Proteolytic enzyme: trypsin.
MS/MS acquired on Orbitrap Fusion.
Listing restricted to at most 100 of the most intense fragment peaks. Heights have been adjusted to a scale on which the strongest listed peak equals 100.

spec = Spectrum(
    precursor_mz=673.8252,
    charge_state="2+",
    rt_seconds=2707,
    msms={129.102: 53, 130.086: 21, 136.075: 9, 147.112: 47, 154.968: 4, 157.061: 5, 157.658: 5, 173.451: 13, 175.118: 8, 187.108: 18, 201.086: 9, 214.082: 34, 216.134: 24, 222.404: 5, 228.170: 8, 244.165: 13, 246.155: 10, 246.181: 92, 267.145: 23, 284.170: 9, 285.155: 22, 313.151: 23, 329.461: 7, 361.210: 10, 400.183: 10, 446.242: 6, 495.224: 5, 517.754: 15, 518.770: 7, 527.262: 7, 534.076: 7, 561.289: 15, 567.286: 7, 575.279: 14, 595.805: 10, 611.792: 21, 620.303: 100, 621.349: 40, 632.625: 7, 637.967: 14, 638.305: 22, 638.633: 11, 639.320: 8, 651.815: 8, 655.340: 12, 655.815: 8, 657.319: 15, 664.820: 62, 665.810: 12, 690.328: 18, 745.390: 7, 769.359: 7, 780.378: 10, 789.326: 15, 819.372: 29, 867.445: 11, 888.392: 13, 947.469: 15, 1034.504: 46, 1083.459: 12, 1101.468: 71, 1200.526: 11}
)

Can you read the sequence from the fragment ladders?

Neutral mass 1345.636 Da (precursor m/z 673.8252, 2+).

The y ladder begins at 19.018 (water plus a proton) and is read from the C-terminus:
y1 147.112: +128.094 = K
y2 246.181: +99.069 = V
y3 361.210: +115.029 = D
y5 561.289: +200.079 = possibly A + E, or C + P
y6 690.328: +129.039 = E
y7 819.372: +129.044 = E
y8 947.469: +128.097 = K
y9 1034.504: +87.035 = S
Subtract the last y ion from the whole peptide (MH+): 312.14 = a gap, left open

Take a proton (1.007) as the start and read the b series from the N-terminus:
b1 157.061: +156.054 = Q with the terminal +27.99
b2 214.082: +57.021 = G
b3 313.151: +99.069 = V
b4 400.183: +87.032 = S
b6 657.319: +257.136 = possibly A + W, or E + K, or R + T
b ion 1101.468: +444.149 = a gap, left open
b ion 1200.526: +99.058 = V
From the final b ion to the whole peptide (MH+ minus water): 128.11 = K

That gives [Formyl]-QGVSKEE(200.079 Da)DVK; these steps do not settle the rest.

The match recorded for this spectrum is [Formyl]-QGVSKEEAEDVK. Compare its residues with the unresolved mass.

- AE: calculated 200.080, observed 200.079
Whole peptide: calculated 1345.636 Da, measured 1345.636.

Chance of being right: 90%
Fragment matches:
m/z 129.102: y1-H2O
m/z 130.086: y1-NH3
m/z 147.112: y1
m/z 157.061: b1
m/z 187.108: int(VS)
m/z 201.086: int(EA)
m/z 214.082: b2
m/z 216.134: int(SK)
m/z 228.170: y2-H2O
m/z 246.181: y2
m/z 285.155: a3
m/z 313.151: b3
m/z 361.210: y3
m/z 400.183: b4
m/z 517.754: y9++
m/z 561.289: y5
m/z 567.286: y10++
m/z 595.805: y11++
m/z 657.319: b6
m/z 664.820: prec-H2O++
m/z 690.328: y6
m/z 819.372: y7
m/z 947.469: y8
m/z 1034.504: y9
m/z 1083.459: b10-H2O
m/z 1101.468: b10
m/z 1200.526: b11